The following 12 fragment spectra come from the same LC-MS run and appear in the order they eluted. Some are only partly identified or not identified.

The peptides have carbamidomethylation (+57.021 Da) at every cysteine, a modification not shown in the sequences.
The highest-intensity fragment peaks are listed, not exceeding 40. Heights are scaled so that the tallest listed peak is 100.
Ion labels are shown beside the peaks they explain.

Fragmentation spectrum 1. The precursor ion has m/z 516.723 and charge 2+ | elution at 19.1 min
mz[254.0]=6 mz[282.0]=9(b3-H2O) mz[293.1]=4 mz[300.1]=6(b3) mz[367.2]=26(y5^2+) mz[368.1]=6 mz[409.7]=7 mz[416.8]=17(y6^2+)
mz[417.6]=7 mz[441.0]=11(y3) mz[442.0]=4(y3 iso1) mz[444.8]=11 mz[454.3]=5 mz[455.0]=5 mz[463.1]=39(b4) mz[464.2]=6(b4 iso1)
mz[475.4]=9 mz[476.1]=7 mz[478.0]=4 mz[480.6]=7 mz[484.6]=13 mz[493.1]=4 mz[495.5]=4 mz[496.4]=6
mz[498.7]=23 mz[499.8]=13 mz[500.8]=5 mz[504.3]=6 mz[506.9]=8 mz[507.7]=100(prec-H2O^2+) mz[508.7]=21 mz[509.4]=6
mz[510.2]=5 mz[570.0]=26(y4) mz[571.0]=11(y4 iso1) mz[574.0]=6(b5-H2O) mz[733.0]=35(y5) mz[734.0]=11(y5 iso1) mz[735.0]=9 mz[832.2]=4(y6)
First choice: EAVYEM(ox)M(ox)K (0.65)

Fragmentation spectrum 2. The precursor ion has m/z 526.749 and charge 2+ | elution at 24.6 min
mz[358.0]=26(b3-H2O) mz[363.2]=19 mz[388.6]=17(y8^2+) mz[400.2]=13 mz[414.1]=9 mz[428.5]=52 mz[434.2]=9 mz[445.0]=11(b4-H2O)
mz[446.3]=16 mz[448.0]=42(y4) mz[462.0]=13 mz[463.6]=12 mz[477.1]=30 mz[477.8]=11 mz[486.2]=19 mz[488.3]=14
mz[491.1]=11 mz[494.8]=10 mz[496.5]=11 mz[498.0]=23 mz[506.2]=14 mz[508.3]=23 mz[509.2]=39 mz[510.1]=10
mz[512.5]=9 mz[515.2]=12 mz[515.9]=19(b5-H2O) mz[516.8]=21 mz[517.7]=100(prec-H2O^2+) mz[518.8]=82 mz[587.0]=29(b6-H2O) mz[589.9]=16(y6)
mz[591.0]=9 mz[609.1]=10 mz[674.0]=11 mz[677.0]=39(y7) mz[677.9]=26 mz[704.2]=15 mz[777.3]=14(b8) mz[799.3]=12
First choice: EFVSAAGDEK (0.95)
Order not shown by the fragments: E1-F2, G7-D8, E9-K10

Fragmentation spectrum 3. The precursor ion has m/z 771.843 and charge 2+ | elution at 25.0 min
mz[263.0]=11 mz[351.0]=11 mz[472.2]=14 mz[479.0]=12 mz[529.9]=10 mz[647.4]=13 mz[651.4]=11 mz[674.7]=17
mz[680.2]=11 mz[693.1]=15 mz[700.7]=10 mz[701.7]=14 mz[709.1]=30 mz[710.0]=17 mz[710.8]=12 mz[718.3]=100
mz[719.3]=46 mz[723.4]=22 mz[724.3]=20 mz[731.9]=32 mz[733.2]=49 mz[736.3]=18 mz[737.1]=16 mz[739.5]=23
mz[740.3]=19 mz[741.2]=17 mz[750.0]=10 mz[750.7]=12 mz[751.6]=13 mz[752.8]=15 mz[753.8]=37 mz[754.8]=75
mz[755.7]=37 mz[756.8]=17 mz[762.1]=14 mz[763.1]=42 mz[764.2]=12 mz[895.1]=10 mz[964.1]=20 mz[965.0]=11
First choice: unknown

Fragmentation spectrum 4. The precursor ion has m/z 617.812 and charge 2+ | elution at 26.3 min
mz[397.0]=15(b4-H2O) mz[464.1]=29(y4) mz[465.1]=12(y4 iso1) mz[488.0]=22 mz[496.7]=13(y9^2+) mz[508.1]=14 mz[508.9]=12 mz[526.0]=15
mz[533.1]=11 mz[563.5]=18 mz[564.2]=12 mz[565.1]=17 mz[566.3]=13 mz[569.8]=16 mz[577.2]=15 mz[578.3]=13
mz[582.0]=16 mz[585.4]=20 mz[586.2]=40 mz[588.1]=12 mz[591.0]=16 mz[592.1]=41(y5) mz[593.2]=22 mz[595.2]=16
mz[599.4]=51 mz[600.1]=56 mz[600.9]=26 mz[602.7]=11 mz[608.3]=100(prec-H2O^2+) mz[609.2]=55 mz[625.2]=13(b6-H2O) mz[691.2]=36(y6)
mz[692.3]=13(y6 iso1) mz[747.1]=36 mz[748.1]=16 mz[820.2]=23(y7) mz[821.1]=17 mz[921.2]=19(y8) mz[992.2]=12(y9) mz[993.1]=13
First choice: EIATEVQSETK (0.95)
Order not shown by the fragments: E1-I2, S8-K11

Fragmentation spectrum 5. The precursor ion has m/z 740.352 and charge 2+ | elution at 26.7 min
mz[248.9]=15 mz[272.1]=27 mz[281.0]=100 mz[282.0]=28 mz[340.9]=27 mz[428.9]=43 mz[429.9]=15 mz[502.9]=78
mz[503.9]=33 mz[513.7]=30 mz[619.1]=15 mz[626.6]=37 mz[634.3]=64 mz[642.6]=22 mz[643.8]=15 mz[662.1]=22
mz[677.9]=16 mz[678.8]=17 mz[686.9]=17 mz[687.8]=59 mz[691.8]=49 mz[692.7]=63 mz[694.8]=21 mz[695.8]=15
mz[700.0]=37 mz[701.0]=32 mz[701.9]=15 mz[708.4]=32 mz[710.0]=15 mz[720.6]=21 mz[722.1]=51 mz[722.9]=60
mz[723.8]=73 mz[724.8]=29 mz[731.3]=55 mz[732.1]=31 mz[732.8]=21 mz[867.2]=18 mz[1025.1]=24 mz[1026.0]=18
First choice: unassigned

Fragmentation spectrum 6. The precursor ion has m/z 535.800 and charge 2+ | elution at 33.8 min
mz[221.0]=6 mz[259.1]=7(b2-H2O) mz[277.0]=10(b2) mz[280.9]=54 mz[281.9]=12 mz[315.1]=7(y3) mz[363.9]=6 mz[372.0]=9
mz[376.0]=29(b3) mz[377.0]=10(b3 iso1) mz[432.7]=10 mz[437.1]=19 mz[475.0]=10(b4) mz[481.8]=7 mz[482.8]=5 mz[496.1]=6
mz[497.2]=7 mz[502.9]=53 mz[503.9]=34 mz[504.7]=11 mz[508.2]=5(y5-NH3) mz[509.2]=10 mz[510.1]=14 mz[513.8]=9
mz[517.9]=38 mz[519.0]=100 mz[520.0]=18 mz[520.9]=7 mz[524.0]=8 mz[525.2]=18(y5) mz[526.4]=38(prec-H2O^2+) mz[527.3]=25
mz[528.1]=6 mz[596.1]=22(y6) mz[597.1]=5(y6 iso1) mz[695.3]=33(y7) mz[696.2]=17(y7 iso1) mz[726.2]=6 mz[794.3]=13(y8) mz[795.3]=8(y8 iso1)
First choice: M(ox)EVVAPLPAK (0.75)

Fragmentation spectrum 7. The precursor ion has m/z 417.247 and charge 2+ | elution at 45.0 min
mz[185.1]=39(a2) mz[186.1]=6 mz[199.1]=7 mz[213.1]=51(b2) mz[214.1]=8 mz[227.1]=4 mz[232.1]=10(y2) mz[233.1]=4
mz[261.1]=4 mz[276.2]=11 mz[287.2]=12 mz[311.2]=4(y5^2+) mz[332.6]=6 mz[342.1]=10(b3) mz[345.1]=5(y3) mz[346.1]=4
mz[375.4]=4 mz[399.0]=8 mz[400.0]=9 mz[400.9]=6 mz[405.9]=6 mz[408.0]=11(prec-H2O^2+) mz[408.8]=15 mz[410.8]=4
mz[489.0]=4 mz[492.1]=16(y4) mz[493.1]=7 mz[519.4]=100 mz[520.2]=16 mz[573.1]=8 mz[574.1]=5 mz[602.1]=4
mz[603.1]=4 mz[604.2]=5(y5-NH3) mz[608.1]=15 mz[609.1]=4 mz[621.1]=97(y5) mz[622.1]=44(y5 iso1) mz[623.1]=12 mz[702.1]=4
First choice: LVEFLGR (0.65)

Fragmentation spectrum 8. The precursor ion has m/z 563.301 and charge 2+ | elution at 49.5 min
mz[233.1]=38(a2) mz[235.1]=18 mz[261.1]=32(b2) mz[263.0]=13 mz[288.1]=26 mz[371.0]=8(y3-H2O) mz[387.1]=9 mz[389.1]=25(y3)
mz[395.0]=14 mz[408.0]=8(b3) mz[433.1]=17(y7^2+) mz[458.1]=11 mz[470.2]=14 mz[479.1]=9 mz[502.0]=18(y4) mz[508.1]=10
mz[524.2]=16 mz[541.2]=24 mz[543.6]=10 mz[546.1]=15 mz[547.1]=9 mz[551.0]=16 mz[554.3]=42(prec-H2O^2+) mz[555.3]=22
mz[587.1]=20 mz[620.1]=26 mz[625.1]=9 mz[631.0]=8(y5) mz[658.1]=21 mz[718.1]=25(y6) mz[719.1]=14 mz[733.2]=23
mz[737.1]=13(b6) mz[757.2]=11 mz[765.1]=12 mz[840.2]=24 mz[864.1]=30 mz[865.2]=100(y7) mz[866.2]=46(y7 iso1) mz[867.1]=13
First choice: FIFSEINQK (0.75)

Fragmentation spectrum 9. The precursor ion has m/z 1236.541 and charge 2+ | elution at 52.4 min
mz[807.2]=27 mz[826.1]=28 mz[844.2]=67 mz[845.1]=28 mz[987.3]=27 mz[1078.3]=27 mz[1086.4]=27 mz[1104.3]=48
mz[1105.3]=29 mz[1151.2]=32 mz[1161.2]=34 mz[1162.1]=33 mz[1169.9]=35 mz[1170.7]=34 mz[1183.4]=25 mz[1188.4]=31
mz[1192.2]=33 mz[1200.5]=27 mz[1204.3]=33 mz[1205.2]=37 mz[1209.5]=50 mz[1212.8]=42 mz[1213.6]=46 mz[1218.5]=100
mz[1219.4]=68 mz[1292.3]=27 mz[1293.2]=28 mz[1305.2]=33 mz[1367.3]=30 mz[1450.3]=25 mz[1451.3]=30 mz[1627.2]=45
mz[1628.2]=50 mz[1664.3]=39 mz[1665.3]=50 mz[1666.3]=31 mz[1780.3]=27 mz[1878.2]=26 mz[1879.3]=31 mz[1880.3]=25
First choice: unassigned

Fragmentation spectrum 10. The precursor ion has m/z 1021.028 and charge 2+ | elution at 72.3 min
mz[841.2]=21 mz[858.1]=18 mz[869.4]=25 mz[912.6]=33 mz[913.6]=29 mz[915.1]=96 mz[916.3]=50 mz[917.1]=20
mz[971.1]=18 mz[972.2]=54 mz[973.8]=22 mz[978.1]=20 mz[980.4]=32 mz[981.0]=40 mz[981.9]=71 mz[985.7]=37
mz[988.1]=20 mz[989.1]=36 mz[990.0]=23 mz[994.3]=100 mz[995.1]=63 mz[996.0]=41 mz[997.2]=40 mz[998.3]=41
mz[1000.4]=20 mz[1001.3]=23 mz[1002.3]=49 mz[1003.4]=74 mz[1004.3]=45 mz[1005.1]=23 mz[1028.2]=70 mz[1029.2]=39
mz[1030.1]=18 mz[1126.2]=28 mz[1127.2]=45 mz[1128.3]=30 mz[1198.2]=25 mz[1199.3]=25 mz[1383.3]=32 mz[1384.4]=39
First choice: not identified

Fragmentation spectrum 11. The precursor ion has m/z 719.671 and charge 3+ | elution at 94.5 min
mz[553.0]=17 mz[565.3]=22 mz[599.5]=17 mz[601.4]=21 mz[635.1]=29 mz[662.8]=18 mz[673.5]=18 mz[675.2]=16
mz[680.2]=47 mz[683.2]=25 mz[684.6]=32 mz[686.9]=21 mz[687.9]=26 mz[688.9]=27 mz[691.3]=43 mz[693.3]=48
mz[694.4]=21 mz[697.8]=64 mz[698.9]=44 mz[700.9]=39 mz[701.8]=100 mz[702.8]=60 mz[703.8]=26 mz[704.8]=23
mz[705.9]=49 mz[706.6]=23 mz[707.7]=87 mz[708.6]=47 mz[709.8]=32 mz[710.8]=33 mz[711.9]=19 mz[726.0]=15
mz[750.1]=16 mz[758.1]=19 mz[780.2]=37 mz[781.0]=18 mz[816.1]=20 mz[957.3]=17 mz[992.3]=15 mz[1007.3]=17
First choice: unknown

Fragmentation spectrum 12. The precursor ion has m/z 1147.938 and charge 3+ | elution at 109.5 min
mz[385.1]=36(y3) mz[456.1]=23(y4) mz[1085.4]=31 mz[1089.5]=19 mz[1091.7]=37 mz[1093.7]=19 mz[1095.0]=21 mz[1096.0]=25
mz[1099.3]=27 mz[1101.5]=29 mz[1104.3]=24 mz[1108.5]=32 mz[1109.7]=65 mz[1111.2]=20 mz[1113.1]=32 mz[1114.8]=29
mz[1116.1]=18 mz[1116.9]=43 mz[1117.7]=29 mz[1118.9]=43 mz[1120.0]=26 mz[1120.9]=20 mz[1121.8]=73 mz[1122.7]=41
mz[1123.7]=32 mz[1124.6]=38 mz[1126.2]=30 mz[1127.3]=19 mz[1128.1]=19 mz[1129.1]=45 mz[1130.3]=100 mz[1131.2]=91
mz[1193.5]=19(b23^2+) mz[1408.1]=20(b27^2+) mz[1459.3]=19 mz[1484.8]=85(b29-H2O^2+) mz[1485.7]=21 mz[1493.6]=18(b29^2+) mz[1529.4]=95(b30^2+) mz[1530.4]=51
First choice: AIEGVFQPGQTCLIVEDLVTSGASVLETAAPLR (0.55)

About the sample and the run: Protease used: trypsin. Which fragmentation method? CID. Expect fragment mass errors of up to 0.5 m/z.